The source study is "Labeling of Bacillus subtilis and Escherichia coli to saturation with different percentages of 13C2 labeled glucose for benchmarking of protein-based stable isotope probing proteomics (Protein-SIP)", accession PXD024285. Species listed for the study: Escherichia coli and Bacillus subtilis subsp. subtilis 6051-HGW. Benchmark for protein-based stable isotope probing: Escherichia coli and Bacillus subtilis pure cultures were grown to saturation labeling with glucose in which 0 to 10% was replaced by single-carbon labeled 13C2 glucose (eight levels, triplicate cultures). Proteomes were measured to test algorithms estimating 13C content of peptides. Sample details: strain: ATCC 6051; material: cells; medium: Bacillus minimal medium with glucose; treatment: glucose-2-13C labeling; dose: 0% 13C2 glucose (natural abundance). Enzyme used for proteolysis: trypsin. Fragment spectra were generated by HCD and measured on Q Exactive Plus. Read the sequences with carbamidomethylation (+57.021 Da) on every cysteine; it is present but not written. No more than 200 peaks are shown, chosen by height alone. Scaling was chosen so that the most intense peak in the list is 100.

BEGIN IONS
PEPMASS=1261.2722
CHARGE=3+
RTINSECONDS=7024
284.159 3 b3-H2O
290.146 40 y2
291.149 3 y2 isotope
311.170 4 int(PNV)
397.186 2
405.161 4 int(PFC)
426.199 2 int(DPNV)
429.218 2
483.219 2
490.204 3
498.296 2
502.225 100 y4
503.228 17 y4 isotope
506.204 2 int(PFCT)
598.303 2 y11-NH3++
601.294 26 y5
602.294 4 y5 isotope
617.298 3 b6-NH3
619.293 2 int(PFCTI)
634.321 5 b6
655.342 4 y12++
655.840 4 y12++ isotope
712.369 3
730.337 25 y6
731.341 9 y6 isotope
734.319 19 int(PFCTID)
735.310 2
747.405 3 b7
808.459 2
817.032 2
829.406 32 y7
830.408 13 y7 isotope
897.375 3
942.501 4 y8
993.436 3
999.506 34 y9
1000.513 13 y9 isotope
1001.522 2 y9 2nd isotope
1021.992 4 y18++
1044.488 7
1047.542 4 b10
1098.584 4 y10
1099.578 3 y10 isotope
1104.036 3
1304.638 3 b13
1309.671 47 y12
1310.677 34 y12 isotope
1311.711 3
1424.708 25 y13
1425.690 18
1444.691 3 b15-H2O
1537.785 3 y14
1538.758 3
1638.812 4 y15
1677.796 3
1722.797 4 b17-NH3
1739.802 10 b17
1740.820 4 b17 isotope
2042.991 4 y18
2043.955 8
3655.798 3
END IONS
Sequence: STLFNAITQAGAESANYPFCTIDPNVGIVEVPDDR
Assignment confidence: confident
PTMs: only the fixed ones
Elemental formula: C165H253N43O57S
Precursor error: +0.2 ppm
Backbone bonds with an ion: 17 of 34
Source protein: Ribosome-binding ATPase YchF (ychF, P37518)
Species: Bacillus subtilis